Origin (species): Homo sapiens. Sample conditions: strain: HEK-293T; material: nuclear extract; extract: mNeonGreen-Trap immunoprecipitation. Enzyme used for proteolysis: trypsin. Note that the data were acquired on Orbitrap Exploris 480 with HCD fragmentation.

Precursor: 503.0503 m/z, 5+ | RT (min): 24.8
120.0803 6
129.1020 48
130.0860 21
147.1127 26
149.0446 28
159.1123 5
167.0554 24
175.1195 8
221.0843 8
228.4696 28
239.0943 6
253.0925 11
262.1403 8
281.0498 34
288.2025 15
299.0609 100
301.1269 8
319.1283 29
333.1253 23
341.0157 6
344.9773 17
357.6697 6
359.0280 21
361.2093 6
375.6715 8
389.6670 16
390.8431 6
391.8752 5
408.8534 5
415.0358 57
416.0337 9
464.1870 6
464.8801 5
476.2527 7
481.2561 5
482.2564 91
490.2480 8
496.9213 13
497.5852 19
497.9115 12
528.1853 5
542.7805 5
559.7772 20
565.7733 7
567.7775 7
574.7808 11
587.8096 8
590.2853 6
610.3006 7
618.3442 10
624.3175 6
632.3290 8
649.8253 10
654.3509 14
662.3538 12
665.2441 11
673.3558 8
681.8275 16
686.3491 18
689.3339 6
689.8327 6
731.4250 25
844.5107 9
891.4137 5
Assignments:
ion	m/z
y1	175.1195
y8²⁺	559.7772
b7	673.3558
b16³⁺	497.5852
Possible sequences:
1. STRLSGAAPAHSAADPWEKEHHR: 0.60
Observed mass: 2510.215 Da